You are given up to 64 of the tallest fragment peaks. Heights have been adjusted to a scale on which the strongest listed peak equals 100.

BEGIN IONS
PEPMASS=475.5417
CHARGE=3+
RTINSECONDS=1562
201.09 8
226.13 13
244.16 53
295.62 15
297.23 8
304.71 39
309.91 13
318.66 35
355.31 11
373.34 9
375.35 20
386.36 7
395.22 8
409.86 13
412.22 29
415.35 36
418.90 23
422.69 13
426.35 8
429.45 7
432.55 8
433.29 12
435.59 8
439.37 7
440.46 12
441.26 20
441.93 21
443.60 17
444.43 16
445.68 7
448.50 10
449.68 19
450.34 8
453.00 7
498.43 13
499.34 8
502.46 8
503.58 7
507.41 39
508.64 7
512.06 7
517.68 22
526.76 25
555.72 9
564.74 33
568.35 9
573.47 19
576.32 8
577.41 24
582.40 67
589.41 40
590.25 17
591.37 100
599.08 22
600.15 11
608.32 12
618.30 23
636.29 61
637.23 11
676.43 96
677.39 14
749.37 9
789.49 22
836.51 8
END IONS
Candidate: [+27.9949]-MHDSHLSSEEPK
Confidence: 85%
Other candidates: other 15%
Mods: formylation on the N-terminus; Elemental formula: C58H89N17O23S; Calculated monoisotopic mass: 1423.6038 Da; Explained intensity: 62%
Fragment assignments:
| m/z | ion |
|---|---|
| 244.16 | y2 +PK |
| 373.34 | y3 +E |
| 502.46 | y4 +E |
| 589.41 | y5 +S |
| 676.43 | y6 +S |
| 789.49 | y7 +L |
| 507.41 | y9 2+ +SH |
| 564.74 | y10 2+ +D |
| 297.23 | b2 +[+27.9949]-MH |
| 412.22 | b3 +D |
| 636.29 | b5 +SH |
| 318.66 | b5 2+ |
| 749.37 | b6 +L |
| 375.35 | b6 2+ |
| 836.51 | b7 +S |
| 418.90 | b7 2+ |
| 526.76 | b9 2+ +SE |
| 591.37 | b10 2+ +E |
| 355.31 | y3-H2O |
| 386.36 | y7-H2O 2+ |
| 618.30 | b5-H2O |
| 409.86 | b7-H2O 2+ |
| 582.40 | b10-H2O 2+ |
| 608.32 | a5 |
| 590.25 | y5 13C |
| 637.23 | b5 13C |
| 677.39 | y6 13C |

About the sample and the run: The specimen is from Rattus norvegicus. Conditions of this sample: material: brain membranes; extract: affinity purified protein complexes, in-gel tryptic digest. Protease: trypsin. Analysis was carried out on LTQ Orbitrap Elite. Low-resolution MS/MS; allow 0.5 m/z on fragment masses.